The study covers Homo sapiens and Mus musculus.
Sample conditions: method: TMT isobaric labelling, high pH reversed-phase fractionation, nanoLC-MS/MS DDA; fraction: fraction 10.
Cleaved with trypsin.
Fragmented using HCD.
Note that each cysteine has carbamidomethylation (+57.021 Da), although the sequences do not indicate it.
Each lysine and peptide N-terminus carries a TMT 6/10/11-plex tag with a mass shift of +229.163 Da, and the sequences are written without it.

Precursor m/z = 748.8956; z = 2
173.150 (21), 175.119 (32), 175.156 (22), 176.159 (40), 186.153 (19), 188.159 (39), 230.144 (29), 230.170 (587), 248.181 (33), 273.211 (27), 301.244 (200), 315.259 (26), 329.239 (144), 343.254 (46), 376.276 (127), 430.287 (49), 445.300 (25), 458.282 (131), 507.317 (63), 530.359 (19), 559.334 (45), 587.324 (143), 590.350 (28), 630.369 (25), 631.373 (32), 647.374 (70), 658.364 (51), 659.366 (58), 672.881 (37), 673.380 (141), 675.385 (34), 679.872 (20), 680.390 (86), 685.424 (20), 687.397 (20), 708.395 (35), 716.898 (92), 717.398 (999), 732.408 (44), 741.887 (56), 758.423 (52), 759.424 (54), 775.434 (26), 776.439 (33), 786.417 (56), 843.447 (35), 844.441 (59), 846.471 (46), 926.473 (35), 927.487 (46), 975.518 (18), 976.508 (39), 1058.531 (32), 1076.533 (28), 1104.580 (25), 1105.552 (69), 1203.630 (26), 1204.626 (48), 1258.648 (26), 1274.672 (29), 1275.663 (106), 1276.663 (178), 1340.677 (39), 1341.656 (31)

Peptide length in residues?
9 amino acid residues.

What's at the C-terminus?
That is lysine (K).

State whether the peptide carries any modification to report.
Reportable modification: yes; oxidation on M7.

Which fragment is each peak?
* 376.276 = y1
* 507.317 = y2
* 329.239 = b1
* 458.282 = b2
* 587.324 = b3
* 658.364 = b4
* 786.417 = b5
* 843.447 = b6
* 590.350 = y3-CH4SO
* 647.374 = y4-CH4SO
* 775.434 = y5-CH4SO
* 846.471 = y6-CH4SO
* 975.518 = y7-CH4SO
* 926.473 = b7-CH4SO
* 301.244 = a1
* 430.287 = a2
* 559.334 = a3
* 630.369 = a4
* 758.423 = a5
* 716.898 = p-CH4SO++
* 230.170 = intact tag

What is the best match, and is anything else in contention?
VEEAQGM(ox)MK
Reliability: confident, 98%
Runners-up: none close

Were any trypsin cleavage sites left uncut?
No site was missed.